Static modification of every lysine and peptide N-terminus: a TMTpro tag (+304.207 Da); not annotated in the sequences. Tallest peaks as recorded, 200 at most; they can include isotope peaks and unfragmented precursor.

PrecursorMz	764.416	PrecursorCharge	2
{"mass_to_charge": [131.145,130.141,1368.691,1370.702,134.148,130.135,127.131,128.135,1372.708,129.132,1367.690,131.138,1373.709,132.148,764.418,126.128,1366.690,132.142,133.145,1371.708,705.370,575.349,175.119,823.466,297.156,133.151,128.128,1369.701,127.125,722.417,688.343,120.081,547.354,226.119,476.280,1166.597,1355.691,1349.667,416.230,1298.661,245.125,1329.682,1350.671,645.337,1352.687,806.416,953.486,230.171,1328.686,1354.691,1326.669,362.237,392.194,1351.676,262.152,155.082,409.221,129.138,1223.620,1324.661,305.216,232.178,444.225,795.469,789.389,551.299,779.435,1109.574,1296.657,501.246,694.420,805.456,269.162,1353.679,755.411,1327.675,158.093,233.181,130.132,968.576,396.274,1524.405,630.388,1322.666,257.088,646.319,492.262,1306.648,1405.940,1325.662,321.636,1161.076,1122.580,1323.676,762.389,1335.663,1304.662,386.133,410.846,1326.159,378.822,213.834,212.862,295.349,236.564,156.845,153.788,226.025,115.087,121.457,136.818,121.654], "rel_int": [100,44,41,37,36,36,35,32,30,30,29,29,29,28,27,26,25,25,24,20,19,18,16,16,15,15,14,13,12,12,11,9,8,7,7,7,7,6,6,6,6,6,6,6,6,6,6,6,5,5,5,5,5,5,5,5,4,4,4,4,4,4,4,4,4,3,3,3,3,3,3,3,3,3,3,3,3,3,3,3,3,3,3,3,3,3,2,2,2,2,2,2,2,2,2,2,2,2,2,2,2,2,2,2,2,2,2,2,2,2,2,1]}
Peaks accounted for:
- Imm-F, 120.08
- tag reporter, 126.13
- tag reporter, 127.13
- tag reporter, 127.13
- tag reporter, 128.13
- tag reporter, 128.14
- tag reporter, 129.13
- tag reporter, 129.14
- tag reporter, 130.13
- tag reporter, 130.14
- tag reporter, 130.14
- tag reporter, 131.14
- tag reporter, 131.15
- tag reporter, 132.14
- tag reporter, 132.15
- tag reporter, 133.15
- tag reporter, 133.15
- tag reporter, 134.15
- y1-NH3, 158.09
- y1, 175.12
- internal PGA, 226.12
- y2-NH3, 245.13
- y2, 262.15
- internal PGAA, 297.16
- intact tag, 305.22
- b1, 362.24
- y3-NH3, 392.19
- y3, 409.22
- internal PGAAF, 444.23
- b3, 476.28
- a4, 547.35
- y5, 551.30
- b4, 575.35
- y7-NH3, 688.34
- a5, 694.42
- y7, 705.37
- b5, 722.42
- parent-H2O^2+, 755.41
- parent^2+, 764.42
- y8-NH3, 789.39
- a6, 795.47
- b6-H2O, 805.46
- y8, 806.42
- b6, 823.47
- y9, 953.49
- y11, 1109.57
- y12, 1166.60
Candidates, best first:
1. GGGVFTPGAAFSR (0.99)
Calculated mass: 1526.8166 Da
Explained intensity: 64%
Cleavages seen: 10 of 12
Protein: Saccharopine dehydrogenase-like oxidoreductase (Sccpdh, Q8R127)
Taxon: Mus musculus

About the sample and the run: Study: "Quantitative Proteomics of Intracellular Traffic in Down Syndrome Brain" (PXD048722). The material is from Mus musculus. The sample: strain: Ts65Dn x B6C3F1 offspring; material: cerebral cortex synaptic fraction; extract: Triton-insoluble synaptic fraction. Cleavage enzyme: trypsin. The data come from Orbitrap Fusion.